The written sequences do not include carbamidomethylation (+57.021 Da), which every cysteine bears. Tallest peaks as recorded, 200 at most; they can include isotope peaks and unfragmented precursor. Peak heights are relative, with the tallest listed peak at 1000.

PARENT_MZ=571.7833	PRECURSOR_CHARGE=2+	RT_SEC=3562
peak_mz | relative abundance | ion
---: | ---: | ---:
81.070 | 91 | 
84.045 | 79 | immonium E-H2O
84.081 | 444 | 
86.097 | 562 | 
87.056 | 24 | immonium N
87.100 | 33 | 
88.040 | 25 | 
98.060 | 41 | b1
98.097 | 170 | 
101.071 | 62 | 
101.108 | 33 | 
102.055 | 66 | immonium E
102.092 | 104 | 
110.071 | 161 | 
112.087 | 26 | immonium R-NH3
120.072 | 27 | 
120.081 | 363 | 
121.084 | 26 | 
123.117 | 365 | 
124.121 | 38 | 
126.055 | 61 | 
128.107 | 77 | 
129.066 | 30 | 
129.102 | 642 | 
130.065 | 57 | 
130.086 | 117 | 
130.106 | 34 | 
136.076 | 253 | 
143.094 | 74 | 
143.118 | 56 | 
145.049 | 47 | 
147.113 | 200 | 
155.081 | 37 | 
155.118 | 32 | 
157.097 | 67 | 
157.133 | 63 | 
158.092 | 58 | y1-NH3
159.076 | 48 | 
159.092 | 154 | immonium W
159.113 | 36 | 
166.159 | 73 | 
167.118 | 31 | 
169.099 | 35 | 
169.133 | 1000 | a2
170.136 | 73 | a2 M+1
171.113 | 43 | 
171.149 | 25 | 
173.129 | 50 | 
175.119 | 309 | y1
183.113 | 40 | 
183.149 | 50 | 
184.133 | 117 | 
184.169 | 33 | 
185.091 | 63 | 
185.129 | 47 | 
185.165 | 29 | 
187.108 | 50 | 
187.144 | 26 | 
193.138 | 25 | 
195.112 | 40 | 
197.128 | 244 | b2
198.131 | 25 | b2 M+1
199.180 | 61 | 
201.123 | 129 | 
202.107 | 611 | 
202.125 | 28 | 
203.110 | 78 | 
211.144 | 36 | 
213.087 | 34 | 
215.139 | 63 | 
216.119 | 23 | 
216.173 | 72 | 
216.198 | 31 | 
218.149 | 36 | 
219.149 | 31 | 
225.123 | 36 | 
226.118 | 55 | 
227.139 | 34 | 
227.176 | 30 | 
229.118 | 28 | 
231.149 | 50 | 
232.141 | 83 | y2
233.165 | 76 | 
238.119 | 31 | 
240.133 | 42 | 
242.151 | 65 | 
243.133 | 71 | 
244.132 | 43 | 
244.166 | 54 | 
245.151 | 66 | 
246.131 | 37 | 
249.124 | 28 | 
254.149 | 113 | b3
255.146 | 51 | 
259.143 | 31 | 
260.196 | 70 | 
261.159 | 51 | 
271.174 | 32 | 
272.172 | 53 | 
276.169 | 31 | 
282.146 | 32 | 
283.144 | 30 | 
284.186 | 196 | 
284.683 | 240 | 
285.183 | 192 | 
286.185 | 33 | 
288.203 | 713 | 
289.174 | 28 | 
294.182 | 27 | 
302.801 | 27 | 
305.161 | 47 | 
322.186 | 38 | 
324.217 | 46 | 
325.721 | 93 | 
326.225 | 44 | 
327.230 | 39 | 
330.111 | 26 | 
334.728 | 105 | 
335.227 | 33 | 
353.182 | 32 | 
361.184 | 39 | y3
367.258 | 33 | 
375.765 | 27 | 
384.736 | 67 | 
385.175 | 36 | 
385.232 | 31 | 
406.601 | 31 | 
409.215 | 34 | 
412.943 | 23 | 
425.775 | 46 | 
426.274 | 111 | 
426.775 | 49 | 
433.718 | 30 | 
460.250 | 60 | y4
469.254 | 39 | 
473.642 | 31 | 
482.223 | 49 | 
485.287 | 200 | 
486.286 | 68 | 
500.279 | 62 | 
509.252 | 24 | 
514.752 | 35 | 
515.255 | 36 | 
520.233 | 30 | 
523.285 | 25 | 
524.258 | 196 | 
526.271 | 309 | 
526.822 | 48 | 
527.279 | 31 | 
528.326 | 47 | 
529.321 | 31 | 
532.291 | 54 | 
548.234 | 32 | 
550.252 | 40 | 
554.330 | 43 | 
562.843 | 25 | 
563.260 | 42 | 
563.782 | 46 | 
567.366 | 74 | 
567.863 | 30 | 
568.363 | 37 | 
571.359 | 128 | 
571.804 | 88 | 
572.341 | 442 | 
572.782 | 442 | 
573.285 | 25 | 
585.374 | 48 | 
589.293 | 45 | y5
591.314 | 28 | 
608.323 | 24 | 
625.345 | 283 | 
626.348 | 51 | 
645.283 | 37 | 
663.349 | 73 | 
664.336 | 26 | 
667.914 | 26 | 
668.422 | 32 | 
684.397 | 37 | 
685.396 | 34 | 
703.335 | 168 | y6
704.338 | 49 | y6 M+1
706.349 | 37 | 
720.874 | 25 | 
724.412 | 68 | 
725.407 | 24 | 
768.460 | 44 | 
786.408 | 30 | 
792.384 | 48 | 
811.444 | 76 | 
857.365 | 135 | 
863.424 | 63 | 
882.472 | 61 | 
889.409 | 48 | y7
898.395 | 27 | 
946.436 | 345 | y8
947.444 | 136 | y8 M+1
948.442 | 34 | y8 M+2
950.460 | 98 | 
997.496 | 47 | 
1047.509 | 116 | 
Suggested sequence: [Delta:H(2)C(2)]-AVGWNEVEGR 0.65
Neutral mass: 1141.552 Da

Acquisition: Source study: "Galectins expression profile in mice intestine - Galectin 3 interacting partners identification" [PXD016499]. Taxonomy: Mus musculus. Sample conditions: strain: C57BL/6; material: jejunum enterocytes. Proteolytic enzyme: trypsin. The fragments were produced by HCD.